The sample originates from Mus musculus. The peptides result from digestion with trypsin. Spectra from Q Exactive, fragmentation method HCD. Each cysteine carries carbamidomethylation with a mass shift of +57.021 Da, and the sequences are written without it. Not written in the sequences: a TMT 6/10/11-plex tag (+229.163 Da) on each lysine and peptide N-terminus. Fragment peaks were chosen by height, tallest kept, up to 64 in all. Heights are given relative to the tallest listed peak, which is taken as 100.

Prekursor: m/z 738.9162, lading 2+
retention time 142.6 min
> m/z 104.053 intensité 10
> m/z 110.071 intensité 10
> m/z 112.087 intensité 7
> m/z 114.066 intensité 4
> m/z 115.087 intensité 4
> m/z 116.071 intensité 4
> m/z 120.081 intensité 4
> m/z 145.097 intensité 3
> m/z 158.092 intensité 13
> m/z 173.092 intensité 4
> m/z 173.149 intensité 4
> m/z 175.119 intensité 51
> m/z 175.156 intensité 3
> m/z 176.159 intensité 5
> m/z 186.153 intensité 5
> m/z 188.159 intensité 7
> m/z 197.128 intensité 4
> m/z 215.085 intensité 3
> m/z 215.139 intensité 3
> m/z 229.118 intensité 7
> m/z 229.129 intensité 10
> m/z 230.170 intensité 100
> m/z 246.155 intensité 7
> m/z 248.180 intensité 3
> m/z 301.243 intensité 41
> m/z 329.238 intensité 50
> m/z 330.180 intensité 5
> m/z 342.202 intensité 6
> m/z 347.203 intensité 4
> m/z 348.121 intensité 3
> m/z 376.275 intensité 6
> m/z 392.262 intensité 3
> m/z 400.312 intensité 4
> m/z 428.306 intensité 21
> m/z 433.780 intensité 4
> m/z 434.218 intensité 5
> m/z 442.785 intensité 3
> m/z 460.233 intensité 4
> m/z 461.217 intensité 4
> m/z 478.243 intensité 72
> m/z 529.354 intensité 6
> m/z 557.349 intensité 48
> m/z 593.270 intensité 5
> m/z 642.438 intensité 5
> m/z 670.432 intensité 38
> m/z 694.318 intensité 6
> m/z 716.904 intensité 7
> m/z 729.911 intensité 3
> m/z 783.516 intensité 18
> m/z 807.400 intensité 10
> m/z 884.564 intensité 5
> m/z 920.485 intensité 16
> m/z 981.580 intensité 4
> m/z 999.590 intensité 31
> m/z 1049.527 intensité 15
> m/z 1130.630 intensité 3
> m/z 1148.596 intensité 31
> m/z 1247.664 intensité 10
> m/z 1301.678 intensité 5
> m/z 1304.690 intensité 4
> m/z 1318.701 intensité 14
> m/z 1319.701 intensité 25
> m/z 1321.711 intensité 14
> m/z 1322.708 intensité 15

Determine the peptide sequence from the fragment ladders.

For precursor m/z 738.9162 and charge 2+: neutral mass 1475.818 Da.

y series from the C-terminal end, starting value H2O + H+ (19.018):
y1 175.119: +156.101 = R
y2 246.155: +71.036 = A
y3 347.203: +101.048 = T
y4 478.243: +131.040 = M
y5 593.270: +115.027 = D
y6 694.318: +101.048 = T
y7 807.400: +113.082 = L/I
y8 920.485: +113.085 = L/I
y9 1049.527: +129.042 = E
y10 1148.596: +99.069 = V
Taking the last y ion from MH+ leaves 328.23 = V with the terminal +229.16

The b-ion series, read from the N-terminus, with a start of 1.007 (one proton):
b1 329.238: +328.231 = V with the terminal +229.16
b2 428.306: +99.068 = V
b3 557.349: +129.043 = E
b4 670.432: +113.083 = L/I
b5 783.516: +113.084 = L/I
b6 884.564: +101.048 = T
b7 999.590: +115.026 = D
b8 1130.630: +131.040 = M
Subtract the last b ion from the whole peptide (MH+, less water): 328.18 = a stretch of undetermined residues

We match the spectrum to VVEILTDMTAR, calculated mass 1475.822 Da. The steps do not tell L from I, so the letters chosen there are not shown by the ladders.

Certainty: firm, 99%
Identified fragments: {"230.170": "cleaved tag", "478.243": "y4+", "175.119": "y1+", "329.238": "b1+", "557.349": "b3+", "301.243": "a1+", "670.432": "b4+", "999.590": "b7+", "1148.596": "y10+", "428.306": "b2+", "783.516": "b5+", "920.485": "y8+", "1049.527": "y9+", "158.092": "y1-NH3+", "229.129": "y2-NH3+", "807.400": "y7+", "104.053": "Imm-M", "229.118": "internal VE", "246.155": "y2+", "112.087": "Imm-R-NH3", "694.318": "y6+", "529.354": "a3+", "342.202": "internal VEI", "330.180": "y3-NH3+", "884.564": "b6+", "642.438": "a4+", "593.270": "y5+", "461.217": "y4-NH3+", "347.203": "y3+", "197.128": "internal LT-H2O", "173.092": "internal TA", "400.312": "a2+", "981.580": "b7-H2O+", "460.233": "y4-H2O+", "1130.630": "b8+", "348.121": "internal TDM", "145.097": "internal TA-CO", "729.911": "precursor-H2O++", "215.139": "internal LT"}